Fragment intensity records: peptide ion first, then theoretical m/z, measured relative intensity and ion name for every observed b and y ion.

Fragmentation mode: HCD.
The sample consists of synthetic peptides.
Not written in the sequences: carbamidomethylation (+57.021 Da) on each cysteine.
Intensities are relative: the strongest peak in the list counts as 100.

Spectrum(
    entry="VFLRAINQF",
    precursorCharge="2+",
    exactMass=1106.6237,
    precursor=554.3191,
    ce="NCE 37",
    masses=[166.086, 247.144, 516.329, 587.366, 700.450, 814.493, 861.494],
    heights=[100.0, 22.9, 20.8, 32.3, 27.0, 55.8, 28.2],
    label=["y1", "b2", "b4", "b5", "b6", "b7", "y7"]
)

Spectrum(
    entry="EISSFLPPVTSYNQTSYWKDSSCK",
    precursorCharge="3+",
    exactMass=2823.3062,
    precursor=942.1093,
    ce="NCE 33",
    masses=[147.113, 243.134, 307.143, 330.166, 394.175, 481.208, 564.266, 596.234, 677.350, 724.329, 833.862, 877.378, 910.409, 927.902, 977.436, 1025.962, 1073.472, 1074.489, 1131.031, 1160.504, 1261.552, 1389.610, 1503.653, 1666.717, 1753.749, 1854.796, 1953.865],
    heights=[1.9, 17.3, 8.8, 4.3, 7.2, 20.3, 11.4, 17.2, 2.5, 12.9, 0.9, 1.6, 11.6, 4.0, 1.1, 13.6, 5.4, 100.0, 2.6, 7.1, 7.0, 2.4, 5.6, 3.1, 3.2, 2.7, 0.9],
    label=["y1", "b2", "y2", "b3", "y3", "y4", "b5", "y5", "b6", "y6", "y13 2+", "y14 2+", "y7", "y15 2+", "y16 2+", "y17 2+", "y8", "y18 2+", "y19 2+", "y9", "y10", "y11", "y12", "y13", "y14", "y15", "y16"]
)

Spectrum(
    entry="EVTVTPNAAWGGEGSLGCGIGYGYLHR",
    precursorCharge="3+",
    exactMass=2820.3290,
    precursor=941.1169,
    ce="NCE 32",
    masses=[175.119, 229.118, 330.166, 425.262, 429.234, 433.219, 530.282, 588.325, 598.287, 645.347, 755.367, 808.410, 848.399, 865.432, 876.910, 969.949, 978.516, 1005.468, 1035.537, 1040.987, 1098.008, 1126.553, 1146.534, 1195.568, 1197.058, 1252.589, 1297.116, 1365.673, 1452.705, 1509.727, 1638.769, 1695.791, 1752.812, 1938.892],
    heights=[53.5, 50.5, 49.3, 21.2, 8.0, 4.6, 13.9, 5.0, 15.6, 46.3, 6.3, 17.8, 13.2, 100.0, 24.1, 27.9, 10.4, 15.3, 34.2, 13.7, 11.0, 5.8, 99.5, 19.0, 26.4, 57.2, 6.3, 22.1, 11.0, 30.3, 5.9, 12.5, 36.9, 18.0],
    label=["y1", "b2", "b3", "y3", "b4", "y7 2+", "b5", "y4", "y10 2+", "y5", "y14 2+", "y6", "y16 2+", "y7", "y17 2+", "y18 2+", "y8", "y19 2+", "y9", "y20 2+", "y21 2+", "b11", "y22 2+", "y10", "y23 2+", "y11", "y25 2+", "y12", "y13", "y14", "y15", "y16", "y17", "y18"]
)

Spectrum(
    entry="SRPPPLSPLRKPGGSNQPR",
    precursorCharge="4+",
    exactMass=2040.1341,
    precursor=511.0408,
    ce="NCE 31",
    masses=[175.119, 219.627, 244.140, 268.153, 272.172, 324.695, 341.193, 368.211, 406.704, 436.249, 438.246, 465.260, 514.273, 535.299, 535.306, 548.802, 567.657, 600.008, 601.305, 605.344, 648.383, 653.871, 658.327, 697.387, 735.415, 753.929, 802.455],
    heights=[3.4, 20.5, 8.9, 32.8, 3.3, 4.7, 19.2, 9.0, 3.8, 34.7, 4.4, 25.1, 3.2, 3.5, 3.5, 1.8, 7.3, 14.0, 1.9, 4.6, 20.4, 100.0, 2.6, 74.2, 9.0, 16.3, 6.9],
    label=["y1", "b4 2+", "b2", "b5 2+", "y2", "b6 2+", "b3", "b7 2+", "y8 2+", "y12 3+", "b4", "y13 3+", "y4", "b5", "y15 3+", "y10 2+", "y16 3+", "y17 3+", "y5", "y11 2+", "b6", "y12 2+", "y6", "y13 2+", "b7", "y14 2+", "y15 2+"]
)

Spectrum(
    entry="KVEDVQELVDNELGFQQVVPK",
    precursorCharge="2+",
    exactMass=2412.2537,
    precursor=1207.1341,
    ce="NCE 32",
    masses=[147.113, 228.171, 244.166, 343.234, 357.213, 442.302, 472.240, 570.361, 571.309, 578.298, 635.320, 687.357, 698.420, 699.367, 699.841, 756.383, 784.894, 828.410, 845.488, 858.428, 902.509, 922.457, 941.494, 986.487, 1036.021, 1040.562, 1085.555, 1144.636, 1155.589, 1258.679, 1269.632, 1373.706, 1398.675, 1472.774, 1511.759, 1568.780, 1585.858, 1714.901, 1715.849, 1842.960, 1942.028, 1971.966],
    heights=[10.6, 2.9, 100.0, 24.5, 9.1, 6.4, 16.5, 8.9, 21.5, 0.5, 0.6, 0.5, 8.0, 13.4, 6.7, 1.9, 2.5, 19.2, 3.6, 2.2, 13.7, 3.0, 23.9, 8.0, 3.7, 26.6, 1.1, 4.8, 13.5, 9.3, 3.7, 15.2, 7.5, 10.0, 8.4, 4.7, 6.0, 3.2, 7.1, 2.4, 1.1, 0.9],
    label=["y1", "b2", "y2", "y3", "b3", "y4", "b4", "y5", "b5", "b10 2+", "b11 2+", "y12 2+", "y6", "b6", "b12 2+", "b13 2+", "b14 2+", "b7", "y7", "b15 2+", "y8", "b16 2+", "b8", "b17 2+", "b18 2+", "b9", "b19 2+", "y10", "b10", "y11", "b11", "y12", "b12", "y13", "b13", "b14", "y14", "y15", "b15", "y16", "y17", "b17"]
)

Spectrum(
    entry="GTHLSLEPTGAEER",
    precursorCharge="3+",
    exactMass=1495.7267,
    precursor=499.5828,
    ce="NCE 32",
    masses=[159.076, 175.119, 296.135, 304.162, 369.693, 380.185, 409.219, 433.204, 496.251, 504.241, 561.263, 601.307, 609.336, 662.310, 720.360, 738.378, 759.363, 835.431],
    heights=[10.5, 43.2, 23.7, 18.4, 9.9, 86.4, 36.5, 28.8, 28.5, 20.7, 100.0, 11.0, 24.2, 52.3, 28.1, 61.3, 50.2, 10.6],
    label=["b2", "y1", "b3", "y2", "b7 2+", "y7 2+", "b4", "y3", "b5", "y4", "y5", "y11 2+", "b6", "y6", "y13 2+", "b7", "y7", "b8"]
)

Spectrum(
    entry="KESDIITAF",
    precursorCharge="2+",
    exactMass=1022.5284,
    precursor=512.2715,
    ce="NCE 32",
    masses=[166.086, 237.123, 258.145, 338.171, 345.177, 394.213, 451.255, 460.204, 573.288, 686.372, 787.420, 858.457],
    heights=[100.0, 33.3, 4.4, 4.5, 2.6, 5.5, 0.6, 14.1, 65.3, 25.4, 17.5, 17.3],
    label=["y1", "y2", "b2", "y3", "b3", "b7 2+", "y4", "b4", "b5", "b6", "b7", "b8"]
)

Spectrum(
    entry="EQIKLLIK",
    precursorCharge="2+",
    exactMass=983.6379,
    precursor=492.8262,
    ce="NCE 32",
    masses=[147.113, 258.108, 260.197, 307.734, 364.276, 371.193, 373.281, 428.305, 486.365, 499.287, 612.372, 614.460, 725.456, 727.544, 838.540, 855.603],
    heights=[100.0, 42.5, 46.9, 2.4, 5.5, 7.8, 27.9, 4.4, 35.8, 4.1, 18.7, 50.2, 31.7, 58.6, 9.8, 2.0],
    label=["y1", "b2", "y2", "y5 2+", "y6 2+", "b3", "y3", "y7 2+", "y4", "b4", "b5", "y5", "b6", "y6", "b7", "y7"]
)

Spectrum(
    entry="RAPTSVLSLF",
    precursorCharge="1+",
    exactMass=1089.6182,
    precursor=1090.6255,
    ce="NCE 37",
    masses=[166.086, 228.146, 279.170, 426.246, 513.278, 612.346, 725.430, 812.462, 925.547],
    heights=[45.0, 100.0, 21.6, 37.8, 46.9, 23.0, 22.9, 45.1, 79.9],
    label=["y1", "b2", "y2", "b4", "b5", "b6", "b7", "b8", "b9"]
)

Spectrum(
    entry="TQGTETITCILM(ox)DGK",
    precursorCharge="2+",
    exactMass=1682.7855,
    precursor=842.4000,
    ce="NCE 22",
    masses=[147.113, 204.134, 230.114, 287.135, 319.161, 388.183, 466.197, 517.225, 579.281, 618.273, 692.365, 727.847, 731.357, 791.876, 832.405, 852.395, 953.443, 1066.527, 1105.519, 1167.575, 1218.604, 1296.617, 1365.639, 1397.665, 1454.687, 1480.666],
    heights=[2.7, 12.6, 69.4, 13.0, 19.5, 16.5, 25.4, 19.8, 28.5, 9.9, 12.0, 22.9, 23.5, 11.4, 10.2, 34.6, 100.0, 35.0, 9.2, 50.4, 9.7, 27.9, 6.1, 11.2, 87.9, 5.9],
    label=["y1", "y2", "b2", "b3", "y3", "b4", "y4", "b5", "y5", "b6", "y6", "y13 2+", "b7", "y14 2+", "b8", "y7", "y8", "y9", "b10", "y10", "b11", "y11", "b12", "y12", "y13", "b13"]
)

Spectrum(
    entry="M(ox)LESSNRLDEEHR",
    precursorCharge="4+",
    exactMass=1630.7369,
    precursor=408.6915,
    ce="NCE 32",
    masses=[156.593, 175.119, 312.178, 343.149, 414.866, 441.220, 477.741, 534.763, 570.263, 578.279, 621.795, 685.290, 686.316, 798.374],
    heights=[13.7, 100.0, 54.1, 3.8, 4.4, 17.2, 5.7, 25.2, 22.0, 35.9, 69.9, 18.1, 20.6, 3.8],
    label=["y2 2+", "y1", "y2", "y5 2+", "y10 3+", "y3", "y7 2+", "y8 2+", "y4", "y9 2+", "y10 2+", "y5", "y11 2+", "y6"]
)

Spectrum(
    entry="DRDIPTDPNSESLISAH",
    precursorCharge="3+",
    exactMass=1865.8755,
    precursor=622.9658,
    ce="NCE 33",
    masses=[156.077, 227.114, 272.135, 314.146, 387.162, 407.190, 427.230, 455.717, 500.246, 527.762, 540.314, 585.275, 597.299, 627.346, 684.326, 698.347, 756.389, 813.374, 843.421, 856.410, 957.464, 1024.469],
    heights=[100.0, 7.7, 1.9, 16.4, 8.5, 1.6, 9.6, 1.2, 22.6, 7.5, 4.0, 1.2, 1.3, 9.8, 1.4, 7.7, 4.2, 36.4, 6.1, 1.3, 2.4, 1.4],
    label=["y1", "y2", "b2", "y3", "b3", "b7 2+", "y4", "b8 2+", "b4", "y10 2+", "y5", "y11 2+", "b5", "y6", "y13 2+", "b6", "y7", "b7", "y8", "b16 2+", "y9", "b9"]
)

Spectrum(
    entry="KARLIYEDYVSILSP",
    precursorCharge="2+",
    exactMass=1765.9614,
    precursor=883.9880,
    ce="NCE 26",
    masses=[116.071, 203.103, 316.187, 576.806, 582.409, 626.340, 669.856, 726.398, 782.940, 826.456, 874.515, 989.541, 1152.605, 1251.673, 1338.705, 1451.789, 1564.873],
    heights=[19.6, 31.2, 5.2, 7.4, 4.6, 16.1, 50.0, 56.6, 71.8, 100.0, 5.2, 8.2, 4.0, 12.0, 4.4, 7.4, 2.7],
    label=["y1", "y2", "y3", "b9 2+", "b5", "b10 2+", "b11 2+", "b12 2+", "b13 2+", "b14 2+", "b7", "b8", "b9", "b10", "b11", "b12", "b13"]
)